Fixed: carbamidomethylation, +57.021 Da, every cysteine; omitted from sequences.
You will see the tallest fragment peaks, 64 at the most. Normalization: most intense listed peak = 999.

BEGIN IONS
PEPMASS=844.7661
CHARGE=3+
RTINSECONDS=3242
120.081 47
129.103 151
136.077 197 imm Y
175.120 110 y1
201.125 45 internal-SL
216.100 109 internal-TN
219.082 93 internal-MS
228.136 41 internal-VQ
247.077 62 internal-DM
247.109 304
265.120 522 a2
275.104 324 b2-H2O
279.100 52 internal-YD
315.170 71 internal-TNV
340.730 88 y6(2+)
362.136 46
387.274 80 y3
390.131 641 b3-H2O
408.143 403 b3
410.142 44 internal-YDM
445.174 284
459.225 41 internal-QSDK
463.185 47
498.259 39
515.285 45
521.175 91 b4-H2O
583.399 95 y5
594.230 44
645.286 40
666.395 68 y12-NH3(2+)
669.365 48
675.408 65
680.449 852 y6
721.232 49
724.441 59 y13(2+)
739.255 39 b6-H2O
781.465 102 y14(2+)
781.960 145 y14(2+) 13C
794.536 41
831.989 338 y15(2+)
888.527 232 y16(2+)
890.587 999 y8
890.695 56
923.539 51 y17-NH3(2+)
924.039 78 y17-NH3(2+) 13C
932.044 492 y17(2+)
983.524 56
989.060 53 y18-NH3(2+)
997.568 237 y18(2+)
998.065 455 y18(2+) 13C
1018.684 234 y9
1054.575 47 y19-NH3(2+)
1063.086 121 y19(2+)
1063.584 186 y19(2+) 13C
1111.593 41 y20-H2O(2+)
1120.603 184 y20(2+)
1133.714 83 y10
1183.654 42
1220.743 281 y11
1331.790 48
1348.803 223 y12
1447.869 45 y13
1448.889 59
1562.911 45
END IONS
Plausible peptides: {"EYDMMSLTNVQSDKPIPPVVIR": "99%"}
PTMs: none
Molecular formula: C111H182N28O35S2
Precursor mass error: +0.0 ppm
Intensity explained: 85%
Bond coverage: 17 of 21
Protein's organism: Trichoplusia ni
Precursor neutral mass: 2531.276 Da

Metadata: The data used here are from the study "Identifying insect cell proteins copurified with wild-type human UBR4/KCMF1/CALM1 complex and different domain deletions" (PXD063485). Source species: Trichoplusia ni. Sample conditions: strain: High Five cells; material: purified recombinant human UBR4/KCMF1/CALM1 complex with copurified insect proteins; extract: HisTrap affinity and size-exclusion purification. Proteins were digested with trypsin. Run on Orbitrap Exploris 480, fragmented with HCD.